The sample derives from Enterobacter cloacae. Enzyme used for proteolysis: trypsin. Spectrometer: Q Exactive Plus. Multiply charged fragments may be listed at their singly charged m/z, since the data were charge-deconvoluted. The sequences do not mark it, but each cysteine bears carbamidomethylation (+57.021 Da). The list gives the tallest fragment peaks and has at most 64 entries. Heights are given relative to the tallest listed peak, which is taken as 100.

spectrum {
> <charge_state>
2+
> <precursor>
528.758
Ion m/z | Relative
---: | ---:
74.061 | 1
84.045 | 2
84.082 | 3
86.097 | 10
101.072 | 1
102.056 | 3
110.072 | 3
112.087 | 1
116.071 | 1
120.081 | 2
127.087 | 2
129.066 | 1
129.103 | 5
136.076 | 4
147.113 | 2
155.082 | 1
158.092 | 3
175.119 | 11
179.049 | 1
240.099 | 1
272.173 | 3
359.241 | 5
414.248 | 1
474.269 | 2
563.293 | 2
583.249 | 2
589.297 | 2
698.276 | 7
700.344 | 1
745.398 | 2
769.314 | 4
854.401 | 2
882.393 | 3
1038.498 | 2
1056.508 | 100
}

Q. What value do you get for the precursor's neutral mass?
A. That works out to 1055.501 Da: (m/z − 1.00728) × 2.

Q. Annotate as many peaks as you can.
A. {"175.12": "y1+", "359.24": "y3+", "474.27": "y4+", "589.30": "y5+", "745.40": "y6+", "583.25": "b5+", "698.28": "b6+", "769.31": "b7+", "882.39": "b8+", "158.09": "y1-NH3+", "84.05": "a1+", "155.08": "a2+", "854.40": "a8+", "1056.51": "parent+", "86.10": "immonium L/I", "101.07": "immonium Q", "102.06": "immonium E", "112.09": "immonium R-NH3"}

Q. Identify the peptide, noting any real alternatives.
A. (pyro)-QAERDDAIR
Posterior probability: 99%

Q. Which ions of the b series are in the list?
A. b5, b6, b7 and b8.

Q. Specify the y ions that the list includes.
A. y1, y3, y4, y5 and y6.

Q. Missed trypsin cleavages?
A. The number of missed sites is 1: after R4.